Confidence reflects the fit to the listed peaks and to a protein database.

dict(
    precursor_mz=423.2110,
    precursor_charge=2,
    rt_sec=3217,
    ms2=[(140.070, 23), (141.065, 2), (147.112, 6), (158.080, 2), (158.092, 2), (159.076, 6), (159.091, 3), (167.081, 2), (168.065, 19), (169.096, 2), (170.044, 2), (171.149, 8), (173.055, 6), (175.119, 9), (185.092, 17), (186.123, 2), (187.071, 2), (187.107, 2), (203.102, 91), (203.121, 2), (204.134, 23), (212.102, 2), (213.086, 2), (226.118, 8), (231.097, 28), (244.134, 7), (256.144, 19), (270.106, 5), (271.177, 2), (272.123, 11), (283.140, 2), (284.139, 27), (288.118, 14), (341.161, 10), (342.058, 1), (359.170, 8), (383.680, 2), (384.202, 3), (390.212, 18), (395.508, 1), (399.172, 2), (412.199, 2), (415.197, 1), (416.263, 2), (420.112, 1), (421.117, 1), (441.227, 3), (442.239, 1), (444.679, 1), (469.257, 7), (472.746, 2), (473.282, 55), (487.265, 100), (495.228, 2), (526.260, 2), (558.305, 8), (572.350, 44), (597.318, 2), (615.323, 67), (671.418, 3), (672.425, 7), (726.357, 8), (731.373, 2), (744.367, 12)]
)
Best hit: TEGAPWGK
Chance of being right: 0.99
Close rivals: none
Modifications: none | Molecular formula: C38H56N10O12 | Theoretical neutral mass: 844.4079 Da | Backbone bonds with an ion: 7 of 7 | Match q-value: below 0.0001 | Observed mass: 844.407 Da | Residues whose order the peaks leave open: none
Fragment annotation:
147.112  y1
204.134  y2
390.212  y3
487.265  y4
244.134  y4^2
558.305  y5
615.323  y6
744.367  y7
231.097  b2
288.118  b3
186.123  y2-H2O
187.107  y2-NH3
469.257  y4-H2O
726.357  y7-H2O
213.086  b2-H2O
270.106  b3-H2O
203.102  a2
159.076  int(EG-CO)
169.096  int(AP)
187.071  int(EG)
226.118  int(GAP)
256.144  int(PW-CO)
284.139  int(PW)
341.161  int(PWG)
412.199  int(GAPW)
159.091  immonium W
Likely co-fragmented peptide: GDVVGQIR, charge 2, m/z 422.24; its peaks: b2 173.055, y1 175.119, b3 272.123, y3 416.263, y4 473.282, y5 572.350, y6 671.418

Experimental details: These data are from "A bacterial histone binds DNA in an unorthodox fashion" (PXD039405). The sample: organism: Bdellovibrio bacteriovorus; material: cells; extract: whole cell extract; method: Q Exactive, HCD, 120 min gradient. The enzyme used for digestion was trypsin. Fragmentation mode: HCD.